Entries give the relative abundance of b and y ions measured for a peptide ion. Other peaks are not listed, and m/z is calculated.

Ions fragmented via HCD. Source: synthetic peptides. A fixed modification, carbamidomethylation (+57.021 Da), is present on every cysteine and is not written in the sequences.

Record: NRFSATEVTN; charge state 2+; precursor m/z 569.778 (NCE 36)
BEGIN PEAKS
133.061 , 0.38 [y1]
234.108 , 0.32 [y2]
271.151 , 0.04 [b2]
418.220 , 0.01 [b3]
503.751 , 0.02 [b9²⁺]
505.252 , 0.03 [b4]
576.289 , 0.07 [b5]
677.337 , 0.11 [b6]
806.379 , 1.00 [b7]
905.448 , 0.16 [b8]
1006.495 , 0.04 [b9]
END PEAKS

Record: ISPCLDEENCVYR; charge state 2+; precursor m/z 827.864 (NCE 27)
BEGIN PEAKS
175.119 , 0.01 [y1]
201.123 , 0.02 [b2]
338.182 , 0.02 [y2]
458.207 , 0.01 [b4]
597.281 , 0.01 [y4]
679.279 , 0.03 [y10²⁺]
711.324 , 0.03 [y5]
727.806 , 1.00 [y11²⁺]
771.322 , 0.09 [y12²⁺]
840.367 , 0.04 [y6]
969.409 , 0.05 [y7]
1084.436 , 0.11 [y8]
1197.521 , 0.09 [y9]
1357.551 , 0.04 [y10]
1454.604 , 0.04 [y11]
END PEAKS

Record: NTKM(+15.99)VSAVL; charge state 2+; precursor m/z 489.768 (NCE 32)
BEGIN PEAKS
132.102 , 0.80 [y1]
216.098 , 0.07 [b2]
231.170 , 0.43 [y2]
339.168 , 0.16 [b6²⁺]
344.193 , 0.10 [b3]
374.687 , 0.09 [b7²⁺]
491.228 , 0.09 [b4]
590.297 , 0.22 [b5]
677.329 , 0.21 [b6]
748.366 , 1.00 [b7]
763.438 , 0.04 [y7]
847.434 , 0.16 [b8]
END PEAKS

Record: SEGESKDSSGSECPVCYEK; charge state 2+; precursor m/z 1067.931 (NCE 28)
BEGIN PEAKS
147.113 , 0.22 [y1]
274.103 , 0.22 [b3]
276.155 , 0.22 [y2]
439.219 , 0.33 [y3]
490.178 , 0.11 [b5]
599.249 , 0.89 [y4]
618.273 , 0.11 [b6]
733.300 , 0.56 [b7]
795.371 , 1.00 [y6]
820.332 , 0.22 [b8]
823.345 , 0.22 [y14²⁺]
866.861 , 0.78 [y15²⁺]
907.364 , 0.11 [b9]
955.401 , 0.44 [y7]
959.893 , 0.89 [y17²⁺]
964.385 , 0.11 [b10]
1084.444 , 0.22 [y8]
1171.476 , 0.22 [y9]
1180.460 , 0.22 [b12]
1228.497 , 0.44 [y10]
1315.529 , 0.33 [y11]
1340.491 , 0.44 [b13]
1402.561 , 0.56 [y12]
1517.588 , 0.67 [y13]
1536.612 , 0.33 [b15]
1732.715 , 0.11 [y15]
END PEAKS

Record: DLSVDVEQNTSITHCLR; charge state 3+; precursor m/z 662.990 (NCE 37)
BEGIN PEAKS
175.119 , 1.00 [y1]
229.118 , 0.76 [b2]
288.203 , 0.21 [y2]
316.150 , 0.29 [b3]
448.234 , 0.32 [y3]
494.256 , 0.09 [y8²⁺]
551.277 , 0.09 [y9²⁺]
585.293 , 0.38 [y4]
615.306 , 0.06 [y10²⁺]
679.828 , 0.06 [y11²⁺]
686.340 , 0.74 [y5]
729.362 , 0.09 [y12²⁺]
758.357 , 0.15 [b7]
786.875 , 0.12 [y13²⁺]
799.424 , 0.29 [y6]
886.456 , 0.47 [y7]
987.504 , 0.38 [y8]
1101.547 , 0.38 [y9]
1229.606 , 0.15 [y10]
1358.648 , 0.06 [y11]
END PEAKS

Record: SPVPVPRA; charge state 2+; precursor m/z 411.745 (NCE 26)
BEGIN PEAKS
185.092 , 0.20 [b2]
270.169 , 0.09 [y5²⁺]
284.160 , 0.12 [b3]
319.703 , 0.02 [y6²⁺]
343.209 , 0.04 [y3]
368.229 , 0.01 [y7²⁺]
442.277 , 0.02 [y4]
539.330 , 1.00 [y5]
638.398 , 0.10 [y6]
END PEAKS

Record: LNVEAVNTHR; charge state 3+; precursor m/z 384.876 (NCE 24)
BEGIN PEAKS
175.119 , 0.18 [y1]
207.116 , 0.03 [y3²⁺]
228.134 , 0.68 [b2]
264.138 , 0.11 [y4²⁺]
312.178 , 0.17 [y2]
313.672 , 0.19 [y5²⁺]
327.203 , 0.05 [b3]
349.191 , 0.61 [y6²⁺]
413.226 , 0.28 [y3]
413.712 , 0.45 [y7²⁺]
456.245 , 0.02 [b4]
463.246 , 0.55 [y8²⁺]
520.268 , 0.34 [y9²⁺]
527.268 , 1.00 [y4]
626.337 , 0.39 [y5]
697.374 , 0.81 [y6]
826.417 , 0.64 [y7]
END PEAKS